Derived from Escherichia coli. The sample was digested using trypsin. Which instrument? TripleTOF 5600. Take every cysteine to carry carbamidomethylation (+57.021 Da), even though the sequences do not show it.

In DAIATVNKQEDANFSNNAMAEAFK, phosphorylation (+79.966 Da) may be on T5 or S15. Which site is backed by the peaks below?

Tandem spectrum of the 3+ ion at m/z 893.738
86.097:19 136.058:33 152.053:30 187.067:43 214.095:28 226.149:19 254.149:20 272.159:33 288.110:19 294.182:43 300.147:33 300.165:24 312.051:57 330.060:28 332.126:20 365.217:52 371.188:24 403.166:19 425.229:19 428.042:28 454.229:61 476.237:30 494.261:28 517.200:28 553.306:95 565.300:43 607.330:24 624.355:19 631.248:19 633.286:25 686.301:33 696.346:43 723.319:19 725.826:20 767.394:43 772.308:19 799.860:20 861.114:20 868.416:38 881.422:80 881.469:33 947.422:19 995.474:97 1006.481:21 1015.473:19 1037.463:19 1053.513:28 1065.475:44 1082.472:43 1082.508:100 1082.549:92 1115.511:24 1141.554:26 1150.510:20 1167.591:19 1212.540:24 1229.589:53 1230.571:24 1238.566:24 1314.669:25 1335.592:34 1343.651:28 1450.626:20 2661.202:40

The evidence from b11^2+ at 633.286, b13^2+ at 725.826 and y10 at 1082.508 fits T5 and not S15. T5 is the site: DAIAT(ph)VNKQEDANFSNNAMAEAFK.

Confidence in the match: 99%
Marked peaks: 1082.508 (y10); 995.474 (y9); 553.306 (b6-H3PO4); 881.422 (y8); 454.229 (b5-H3PO4); 365.217 (y3); 1065.475 (y10-NH3); 294.182 (y2); 565.300 (y5); 696.346 (y6); 272.159 (a3); 494.261 (y4); 633.286 (b11^2+); 1238.566 (y22-NH3^2+); 371.188 (b4); 1212.540 (y11-NH3); 725.826 (b13^2+); 1150.510 (b10); 1450.626 (b13); 332.126 (int. MAE); 86.097 (imm. L/I); 403.166 (int. AMAE)